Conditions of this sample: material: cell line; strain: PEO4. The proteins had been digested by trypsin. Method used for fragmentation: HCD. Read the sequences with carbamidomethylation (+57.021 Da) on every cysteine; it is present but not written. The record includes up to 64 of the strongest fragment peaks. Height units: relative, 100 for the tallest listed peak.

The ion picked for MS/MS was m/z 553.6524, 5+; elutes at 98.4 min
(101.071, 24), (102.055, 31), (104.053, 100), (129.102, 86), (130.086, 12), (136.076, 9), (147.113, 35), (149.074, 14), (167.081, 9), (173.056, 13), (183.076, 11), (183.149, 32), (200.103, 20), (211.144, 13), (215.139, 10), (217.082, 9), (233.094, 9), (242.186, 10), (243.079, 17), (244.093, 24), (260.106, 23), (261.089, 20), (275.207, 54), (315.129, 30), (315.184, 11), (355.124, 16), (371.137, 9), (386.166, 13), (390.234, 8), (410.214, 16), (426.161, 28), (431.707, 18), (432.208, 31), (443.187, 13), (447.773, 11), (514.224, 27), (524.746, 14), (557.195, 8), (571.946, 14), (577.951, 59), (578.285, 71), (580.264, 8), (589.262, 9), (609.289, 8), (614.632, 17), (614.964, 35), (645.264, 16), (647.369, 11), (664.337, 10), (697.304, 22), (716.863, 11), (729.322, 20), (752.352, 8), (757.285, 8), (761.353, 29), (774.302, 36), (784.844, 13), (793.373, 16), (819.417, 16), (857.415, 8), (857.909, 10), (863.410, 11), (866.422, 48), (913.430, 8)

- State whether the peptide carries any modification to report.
  Nope.

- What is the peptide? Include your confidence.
  #1 AQDGAAMEMQPLKSEEGGDGDEKDKK 0.99

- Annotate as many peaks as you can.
  y1: 147.11
y2: 275.21
y3: 390.23
y5: 647.37
y7: 819.42
y7++: 410.21
y10++: 524.75
y13++: 697.30
y14++: 761.35
y16++: 866.42
y16+++: 577.95
b2: 200.10
b3: 315.13
b5: 443.19
b6: 514.22
b7: 645.26
b8: 774.30
y1-H2O: 129.10
y1-NH3: 130.09
y5-H2O++: 315.18
y11-H2O++: 580.26
y14-H2O++: 752.35
y16-H2O++: 857.42
y16-NH3++: 857.91
b2-NH3: 183.08
b4-NH3: 355.12
b5-NH3: 426.16
b8-NH3: 757.29
int DG: 173.06
int PL-CO: 183.15
int PL: 211.14
int SE: 217.08
int ME-CO: 233.09
int LK: 242.19
int ME-H2O: 243.08
int QD: 244.09
int MQ: 260.11
int ME: 261.09
immonium Q: 101.07
immonium E: 102.06
immonium M: 104.05
y16+++ M+1: 578.29

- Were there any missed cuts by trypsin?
  3 skipped, after K13, K23 and K25.

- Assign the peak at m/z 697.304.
  The peak at m/z 697.304 is y13++: the last 13 residues (SEEGGDGDEKDKK), charge 2+.

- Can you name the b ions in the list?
  b2, b3, b5, b6, b7 and b8.